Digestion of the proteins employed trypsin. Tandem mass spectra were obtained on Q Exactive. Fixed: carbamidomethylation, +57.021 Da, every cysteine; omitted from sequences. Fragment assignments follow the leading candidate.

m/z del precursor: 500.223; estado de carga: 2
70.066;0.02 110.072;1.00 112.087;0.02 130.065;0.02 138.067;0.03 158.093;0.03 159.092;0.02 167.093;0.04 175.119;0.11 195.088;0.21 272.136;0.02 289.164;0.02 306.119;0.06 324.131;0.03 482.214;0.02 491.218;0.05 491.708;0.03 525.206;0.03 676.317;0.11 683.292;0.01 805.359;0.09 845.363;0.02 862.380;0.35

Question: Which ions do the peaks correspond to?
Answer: 175.119 [y1+ +R]; 289.164 [y2+ +N]; 676.317 [y5+ +SNW]; 805.359 [y6+ +E]; 862.380 [y7+ +G]; 195.088 [b2+ +HG]; 324.131 [b3+ +E]; 525.206 [b5+ +SN]; 158.093 [y1-NH3+]; 272.136 [y2-NH3+]; 306.119 [b3-H2O+]; 167.093 [a2+]; 491.218 [p-H2O++]; 491.708 [p-NH3++]; 110.072 [imm H]; 112.087 [imm R-NH3]; 159.092 [imm W]

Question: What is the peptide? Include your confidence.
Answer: HGESNWNR
Chance of being right: 0.99
Next best: none